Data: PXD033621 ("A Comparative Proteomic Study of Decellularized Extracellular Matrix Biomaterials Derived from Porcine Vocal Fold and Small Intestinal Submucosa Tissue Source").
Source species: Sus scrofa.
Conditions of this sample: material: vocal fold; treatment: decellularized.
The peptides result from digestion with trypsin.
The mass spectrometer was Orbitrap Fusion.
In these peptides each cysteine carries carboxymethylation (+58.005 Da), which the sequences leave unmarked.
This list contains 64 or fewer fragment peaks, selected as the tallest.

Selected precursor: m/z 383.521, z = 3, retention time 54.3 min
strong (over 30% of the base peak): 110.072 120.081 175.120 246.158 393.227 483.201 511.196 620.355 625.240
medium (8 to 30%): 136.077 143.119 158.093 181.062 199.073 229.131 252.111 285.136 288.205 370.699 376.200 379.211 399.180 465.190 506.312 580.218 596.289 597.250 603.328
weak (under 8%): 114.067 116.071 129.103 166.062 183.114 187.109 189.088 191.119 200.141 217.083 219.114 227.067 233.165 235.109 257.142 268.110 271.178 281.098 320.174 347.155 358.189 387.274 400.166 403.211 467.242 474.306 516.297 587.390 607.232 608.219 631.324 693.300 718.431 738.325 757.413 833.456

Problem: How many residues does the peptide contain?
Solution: It has 9 residues.

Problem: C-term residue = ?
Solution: Arginine (R)

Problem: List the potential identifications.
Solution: EDFHNLFAR
Confidence: 0.99

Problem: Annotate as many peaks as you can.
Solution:
  110.072 Imm-H
  120.081 Imm-F
  158.093 y1-NH3
  175.120 y1
  191.119 int. FA-CO
  217.083 a2
  219.114 int. FA
  227.067 b2-H2O
  229.131 y2-NH3
  246.158 y2
  252.111 int. HN
  257.142 int. FH-CO
  285.136 int. FH
  370.699 y6-NH3(2+)
  376.200 y3-NH3
  379.211 y6(2+)
  393.227 y3
  399.180 int. FHN
  400.166 int. DFH
  506.312 y4
  511.196 b4-H2O
  603.328 y5-NH3
  620.355 y5
  625.240 b5-H2O
  738.325 b6-H2O
  757.413 y6